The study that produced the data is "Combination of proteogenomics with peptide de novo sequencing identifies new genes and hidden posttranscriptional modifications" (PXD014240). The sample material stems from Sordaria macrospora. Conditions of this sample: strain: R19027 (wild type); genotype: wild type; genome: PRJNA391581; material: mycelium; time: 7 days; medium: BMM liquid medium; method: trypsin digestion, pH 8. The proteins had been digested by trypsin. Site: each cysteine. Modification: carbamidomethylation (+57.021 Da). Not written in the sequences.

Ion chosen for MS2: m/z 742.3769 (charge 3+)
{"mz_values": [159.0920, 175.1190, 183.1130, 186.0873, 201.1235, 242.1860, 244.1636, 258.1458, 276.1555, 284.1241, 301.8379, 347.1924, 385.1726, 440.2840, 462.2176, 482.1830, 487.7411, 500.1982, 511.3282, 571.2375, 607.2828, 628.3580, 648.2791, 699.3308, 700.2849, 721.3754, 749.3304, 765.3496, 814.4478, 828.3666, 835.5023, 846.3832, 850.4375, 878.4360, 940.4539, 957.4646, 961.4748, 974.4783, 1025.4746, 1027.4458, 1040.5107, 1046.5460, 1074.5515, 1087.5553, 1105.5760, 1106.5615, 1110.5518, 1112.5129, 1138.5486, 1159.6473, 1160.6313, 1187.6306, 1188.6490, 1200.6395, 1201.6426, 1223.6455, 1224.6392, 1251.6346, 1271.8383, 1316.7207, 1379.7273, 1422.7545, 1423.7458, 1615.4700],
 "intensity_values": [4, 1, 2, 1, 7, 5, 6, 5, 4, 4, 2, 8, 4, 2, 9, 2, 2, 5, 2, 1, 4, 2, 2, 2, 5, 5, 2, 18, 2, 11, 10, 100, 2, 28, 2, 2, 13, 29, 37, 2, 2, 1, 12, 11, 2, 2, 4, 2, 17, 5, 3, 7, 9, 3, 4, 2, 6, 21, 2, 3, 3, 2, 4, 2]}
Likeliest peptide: YRGTESALM[+15.9949]IIKPTADDAEK
Conf.: 0.99
Matched intensity: 78%
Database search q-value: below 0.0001
Organism: Sordaria macrospora
Neutral mass: 2224.109 Da
Order not fixed by the main ion series: Y1-E5, S6-A7, A15-D16, E19-K20
Identified fragments:
int IK 242.19
y2-H2O 258.15
y2 276.16
y3 347.19
int PTAD 385.17
int IKPT 440.28
y4 462.22
y9²⁺ 487.74
int PTADD 500.20
int PTADDA 571.24
b5 607.28
y6 648.28
y7 749.33
b7 765.35
y8-H2O 828.37
y8 846.38
a8 850.44
b8 878.44
y9-NH3 957.46
b9-CH4SO 961.47
y9 974.48
b9 1025.47
b10-CH4SO 1074.55
y10 1087.56
a10 1110.55
b10 1138.55
b11-CH4SO 1187.63
y11 1200.64
y11 13C 1201.64
a11 1223.65
b11 1251.63
b12 1379.73